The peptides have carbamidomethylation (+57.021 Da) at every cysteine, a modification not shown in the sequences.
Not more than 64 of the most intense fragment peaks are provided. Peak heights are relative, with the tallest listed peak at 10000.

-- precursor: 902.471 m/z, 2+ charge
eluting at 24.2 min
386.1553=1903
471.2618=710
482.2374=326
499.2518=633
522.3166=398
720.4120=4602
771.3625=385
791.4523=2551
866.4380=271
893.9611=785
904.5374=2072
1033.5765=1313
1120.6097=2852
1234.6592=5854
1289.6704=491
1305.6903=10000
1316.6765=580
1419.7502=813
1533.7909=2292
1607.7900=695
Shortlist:
1. AAQDIANSELAPTHPIR | 0.99
Modified residues: none
Theoretical neutral mass: 1802.9275 Da
Intensity explained: 85%
Cleavages seen: 9 of 16
Measured neutral mass: 1802.927 Da
Residues whose order the peaks leave open: A1-Q3, D4-I5, P12-T13, H14-R17
Matched peaks:
1305.6903	y12
1234.6592	y11
720.4120	y6
1120.6097	y10
791.4523	y7
1533.7909	y14
904.5374	y8
1033.5765	y9
893.9611	prec-NH3++
499.2518	b5
522.3166	y4
771.3625	b8

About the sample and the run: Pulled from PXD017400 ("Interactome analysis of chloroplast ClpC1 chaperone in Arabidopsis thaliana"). The analysed material came from Arabidopsis thaliana. Sample conditions: material: rosette leaf, StrepTactin affinity eluate. The digest was prepared with trypsin. Recorded on Q Exactive.